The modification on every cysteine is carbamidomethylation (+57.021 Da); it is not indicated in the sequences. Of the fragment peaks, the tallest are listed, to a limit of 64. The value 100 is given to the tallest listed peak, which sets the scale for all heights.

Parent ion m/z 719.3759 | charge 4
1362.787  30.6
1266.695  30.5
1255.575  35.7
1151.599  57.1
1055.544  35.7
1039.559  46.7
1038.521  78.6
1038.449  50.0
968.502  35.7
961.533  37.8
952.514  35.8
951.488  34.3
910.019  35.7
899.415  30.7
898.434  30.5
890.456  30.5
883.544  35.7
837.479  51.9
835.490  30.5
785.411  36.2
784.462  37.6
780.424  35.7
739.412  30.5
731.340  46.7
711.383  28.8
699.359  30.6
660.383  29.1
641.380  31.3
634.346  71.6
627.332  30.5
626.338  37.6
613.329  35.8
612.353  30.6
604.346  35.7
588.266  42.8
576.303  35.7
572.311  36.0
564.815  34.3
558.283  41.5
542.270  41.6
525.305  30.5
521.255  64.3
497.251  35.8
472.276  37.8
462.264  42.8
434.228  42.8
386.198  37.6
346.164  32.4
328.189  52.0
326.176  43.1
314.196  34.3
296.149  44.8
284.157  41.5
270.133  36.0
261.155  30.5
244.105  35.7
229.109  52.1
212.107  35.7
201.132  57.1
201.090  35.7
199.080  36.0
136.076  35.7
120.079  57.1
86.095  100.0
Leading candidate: DLVLLSEIEVAQANDIISSTEISSAEK [60%]
Observed mass: 2873.474 Da
Interpreted peaks:
1362.787  30.6 "unknown"
1266.695  30.5 "unknown"
1255.575  35.7 "unknown"
1151.599  57.1 "y11"
1055.544  35.7 "unknown"
1039.559  46.7 "unknown"
1038.521  78.6 "y10"
1038.449  50.0 "unknown"
968.502  35.7 "unknown"
961.533  37.8 "unknown"
952.514  35.8 "unknown"
951.488  34.3 "y9"
910.019  35.7 "unknown"
899.415  30.7 "unknown"
898.434  30.5 "unknown"
890.456  30.5 "unknown"
883.544  35.7 "unknown"
837.479  51.9 "unknown"
835.490  30.5 "unknown"
785.411  36.2 "unknown"
784.462  37.6 "unknown"
780.424  35.7 "unknown"
739.412  30.5 "unknown"
731.340  46.7 "unknown"
711.383  28.8 "unknown"
699.359  30.6 "unknown"
660.383  29.1 "unknown"
641.380  31.3 "b6"
634.346  71.6 "y6"
627.332  30.5 "unknown"
626.338  37.6 "unknown"
613.329  35.8 "unknown"
612.353  30.6 "unknown"
604.346  35.7 "unknown"
588.266  42.8 "unknown"
576.303  35.7 "y11++"
572.311  36.0 "unknown"
564.815  34.3 "unknown"
558.283  41.5 "unknown"
542.270  41.6 "unknown"
525.305  30.5 "unknown"
521.255  64.3 "y5"
497.251  35.8 "unknown"
472.276  37.8 "unknown"
462.264  42.8 "unknown"
434.228  42.8 "y4"
386.198  37.6 "unknown"
346.164  32.4 "unknown"
328.189  52.0 "b3"
326.176  43.1 "unknown"
314.196  34.3 "unknown"
296.149  44.8 "unknown"
284.157  41.5 "unknown"
270.133  36.0 "unknown"
261.155  30.5 "unknown"
244.105  35.7 "unknown"
229.109  52.1 "unknown"
212.107  35.7 "unknown"
201.132  57.1 "unknown"
201.090  35.7 "unknown"
199.080  36.0 "unknown"
136.076  35.7 "unknown"
120.079  57.1 "unknown"
86.095  100.0 "L/I immonium"

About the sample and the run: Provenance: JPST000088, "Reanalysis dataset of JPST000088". The sample under study is from Homo sapiens. Enzymatic digestion was performed using trypsin. Run on TripleTOF 5600.